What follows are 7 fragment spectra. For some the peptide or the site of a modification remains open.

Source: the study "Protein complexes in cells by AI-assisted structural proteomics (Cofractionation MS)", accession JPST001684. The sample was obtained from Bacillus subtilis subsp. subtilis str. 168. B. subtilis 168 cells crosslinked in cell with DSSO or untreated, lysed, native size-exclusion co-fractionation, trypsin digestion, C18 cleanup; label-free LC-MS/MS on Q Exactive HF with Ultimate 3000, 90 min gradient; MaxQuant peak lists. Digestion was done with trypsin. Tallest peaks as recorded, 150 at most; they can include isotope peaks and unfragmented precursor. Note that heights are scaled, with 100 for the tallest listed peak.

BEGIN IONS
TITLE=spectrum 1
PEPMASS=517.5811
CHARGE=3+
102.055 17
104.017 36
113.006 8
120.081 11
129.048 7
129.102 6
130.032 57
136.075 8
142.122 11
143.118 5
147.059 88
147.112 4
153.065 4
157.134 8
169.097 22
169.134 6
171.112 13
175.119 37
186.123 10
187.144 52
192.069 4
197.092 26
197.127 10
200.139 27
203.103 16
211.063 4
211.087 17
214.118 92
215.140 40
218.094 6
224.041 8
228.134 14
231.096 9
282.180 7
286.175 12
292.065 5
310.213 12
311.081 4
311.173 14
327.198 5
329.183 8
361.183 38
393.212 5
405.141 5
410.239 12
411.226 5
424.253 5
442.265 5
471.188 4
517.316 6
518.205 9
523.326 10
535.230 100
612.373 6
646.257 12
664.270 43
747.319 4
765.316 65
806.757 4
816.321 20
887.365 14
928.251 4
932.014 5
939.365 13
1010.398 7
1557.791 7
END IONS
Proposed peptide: VNITLAC[+71.0371]TEC[+71.0371]GER
Estimated confidence: 90%
Other candidates: n/a
Identified fragments:
mz,ion
175.119,y1
361.183,y3
535.230,y4
664.270,y5
765.316,y6
939.365,y7
1010.398,y8
214.118,b2
327.198,b3
612.373,b6
646.257,y5-H2O
747.319,y6-H2O
197.092,b2-NH3
410.239,b4-H2O
411.226,b4-NH3
523.326,b5-H2O
186.123,a2
187.144,int(IT-CO)
197.127,int(IT-H2O)
200.139,int(NI-CO)
203.103,int(TE-CO)
215.140,int(IT)
228.134,int(NI)
231.096,int(TE)
286.175,int(TLA)
311.173,int(NIT-H2O)
329.183,int(NIT)
405.141,int(C[+71.0371]TE)
442.265,int(NITL)
102.055,imm. E

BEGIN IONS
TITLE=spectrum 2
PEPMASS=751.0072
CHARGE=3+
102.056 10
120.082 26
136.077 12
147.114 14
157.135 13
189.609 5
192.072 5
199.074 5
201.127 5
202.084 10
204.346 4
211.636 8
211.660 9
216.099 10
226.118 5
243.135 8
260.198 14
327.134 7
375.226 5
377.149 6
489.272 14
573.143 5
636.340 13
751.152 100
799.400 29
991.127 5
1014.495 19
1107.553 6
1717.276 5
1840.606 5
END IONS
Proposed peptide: SNTQNSEFSLESQYFNDIK
Estimated confidence: 90%
Other candidates: n/a
Identified fragments:
mz,ion
147.114,y1
260.198,y2
375.226,y3
489.272,y4
636.340,y5
799.400,y6
1014.495,y8
202.084,b2
201.127,int(SL)
216.099,int(NT)
243.135,int(LE)
377.149,int(FND)
102.056,imm. E
120.082,imm. F
136.077,imm. Y

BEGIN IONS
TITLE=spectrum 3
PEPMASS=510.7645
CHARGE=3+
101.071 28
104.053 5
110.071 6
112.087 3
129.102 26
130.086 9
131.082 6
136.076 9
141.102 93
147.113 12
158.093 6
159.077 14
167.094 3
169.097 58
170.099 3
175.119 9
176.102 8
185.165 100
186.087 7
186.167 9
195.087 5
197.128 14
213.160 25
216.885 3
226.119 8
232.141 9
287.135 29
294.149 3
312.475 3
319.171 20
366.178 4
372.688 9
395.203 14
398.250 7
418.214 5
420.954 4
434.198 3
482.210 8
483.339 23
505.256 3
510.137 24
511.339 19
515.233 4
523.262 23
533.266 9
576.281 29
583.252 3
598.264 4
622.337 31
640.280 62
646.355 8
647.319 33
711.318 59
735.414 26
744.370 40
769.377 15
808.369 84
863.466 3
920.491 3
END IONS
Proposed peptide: unassigned

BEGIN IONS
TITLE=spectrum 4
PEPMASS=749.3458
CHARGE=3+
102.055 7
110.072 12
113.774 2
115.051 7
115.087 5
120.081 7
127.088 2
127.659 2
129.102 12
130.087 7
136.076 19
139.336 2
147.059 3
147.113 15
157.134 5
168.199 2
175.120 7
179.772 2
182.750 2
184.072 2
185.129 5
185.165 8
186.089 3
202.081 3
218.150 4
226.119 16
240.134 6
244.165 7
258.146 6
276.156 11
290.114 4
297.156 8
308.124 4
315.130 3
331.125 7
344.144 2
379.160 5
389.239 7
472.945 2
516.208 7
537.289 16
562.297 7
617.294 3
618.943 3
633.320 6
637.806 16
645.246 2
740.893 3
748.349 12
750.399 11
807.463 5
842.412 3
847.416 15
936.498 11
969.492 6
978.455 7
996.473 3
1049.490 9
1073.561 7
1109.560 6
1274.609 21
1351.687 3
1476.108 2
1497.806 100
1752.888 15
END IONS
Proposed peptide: no peptide assigned

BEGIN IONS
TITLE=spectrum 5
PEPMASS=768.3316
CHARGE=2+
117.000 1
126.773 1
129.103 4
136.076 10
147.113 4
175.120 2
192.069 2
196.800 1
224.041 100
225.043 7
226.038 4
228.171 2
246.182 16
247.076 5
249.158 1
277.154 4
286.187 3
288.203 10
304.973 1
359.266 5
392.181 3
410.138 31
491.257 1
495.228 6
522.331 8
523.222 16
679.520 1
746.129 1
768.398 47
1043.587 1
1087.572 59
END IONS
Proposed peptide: no confident match

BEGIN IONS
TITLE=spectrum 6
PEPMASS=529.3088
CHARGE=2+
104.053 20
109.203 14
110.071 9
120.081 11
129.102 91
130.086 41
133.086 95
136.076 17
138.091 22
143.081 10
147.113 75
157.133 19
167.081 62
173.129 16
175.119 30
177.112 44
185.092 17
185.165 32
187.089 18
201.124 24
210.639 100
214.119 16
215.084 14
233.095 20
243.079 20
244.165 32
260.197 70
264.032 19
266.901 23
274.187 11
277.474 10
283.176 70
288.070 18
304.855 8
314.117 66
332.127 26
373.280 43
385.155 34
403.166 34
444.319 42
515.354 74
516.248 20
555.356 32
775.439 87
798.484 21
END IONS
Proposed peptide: unidentified

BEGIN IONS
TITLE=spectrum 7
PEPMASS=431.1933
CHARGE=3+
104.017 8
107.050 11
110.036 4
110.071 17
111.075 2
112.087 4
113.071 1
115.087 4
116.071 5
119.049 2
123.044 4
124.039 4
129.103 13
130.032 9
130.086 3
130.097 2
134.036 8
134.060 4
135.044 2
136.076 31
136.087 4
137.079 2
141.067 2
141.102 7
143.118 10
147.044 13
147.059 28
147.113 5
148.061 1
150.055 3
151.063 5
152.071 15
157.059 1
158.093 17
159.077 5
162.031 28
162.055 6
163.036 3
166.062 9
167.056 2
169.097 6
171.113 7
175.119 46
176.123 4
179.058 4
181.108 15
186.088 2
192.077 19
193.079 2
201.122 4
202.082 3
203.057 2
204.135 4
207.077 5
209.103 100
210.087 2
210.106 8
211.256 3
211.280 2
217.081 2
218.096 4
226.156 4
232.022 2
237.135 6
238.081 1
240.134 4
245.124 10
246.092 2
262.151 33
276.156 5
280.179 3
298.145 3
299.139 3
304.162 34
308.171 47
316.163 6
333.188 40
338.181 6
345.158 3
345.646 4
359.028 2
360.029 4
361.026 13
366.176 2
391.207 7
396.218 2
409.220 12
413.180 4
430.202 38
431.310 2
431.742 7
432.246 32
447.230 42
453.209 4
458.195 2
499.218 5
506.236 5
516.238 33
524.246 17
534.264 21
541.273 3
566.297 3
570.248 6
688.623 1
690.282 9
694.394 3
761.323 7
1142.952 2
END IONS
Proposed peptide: no peptide assigned